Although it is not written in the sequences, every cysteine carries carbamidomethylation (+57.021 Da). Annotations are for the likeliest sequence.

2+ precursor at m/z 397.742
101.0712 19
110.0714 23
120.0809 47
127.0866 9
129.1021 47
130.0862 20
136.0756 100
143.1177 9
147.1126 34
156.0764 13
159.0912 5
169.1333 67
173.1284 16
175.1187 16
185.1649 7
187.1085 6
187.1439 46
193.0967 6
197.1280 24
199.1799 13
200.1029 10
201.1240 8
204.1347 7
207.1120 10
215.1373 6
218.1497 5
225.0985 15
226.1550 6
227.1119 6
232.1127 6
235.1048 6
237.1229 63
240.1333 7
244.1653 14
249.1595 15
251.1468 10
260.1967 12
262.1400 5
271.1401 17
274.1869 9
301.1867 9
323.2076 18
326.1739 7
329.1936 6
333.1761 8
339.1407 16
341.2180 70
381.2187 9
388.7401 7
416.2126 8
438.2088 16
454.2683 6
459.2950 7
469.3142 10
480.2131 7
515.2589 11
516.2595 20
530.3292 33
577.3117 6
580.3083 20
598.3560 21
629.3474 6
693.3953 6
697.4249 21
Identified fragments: y1 147.1126 | y2 244.1653 | y3 341.2180 | y4 469.3142 | y5 598.3560 | y6 697.4249 | b2 197.1280 | b3 326.1739 | b4 454.2683 | y1-H2O 129.1021 | y1-NH3 130.0862 | y2-H2O 226.1550 | y3-H2O 323.2076 | a2 169.1333 | precursor-H2O(2+) 388.7401
Proposed sequence: PVEKPPK (99%)
Mods: none; Elemental formula: C37H63N9O10; Intensity explained: 33%; Cleavages seen: 6 of 6; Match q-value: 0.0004; Observed mass: 793.469 Da; Cleavage: one end was not made by the enzyme

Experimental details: Sample from Arabidopsis thaliana. The proteins had been digested by trypsin. The spectra come from LTQ, and fragmentation was by HCD.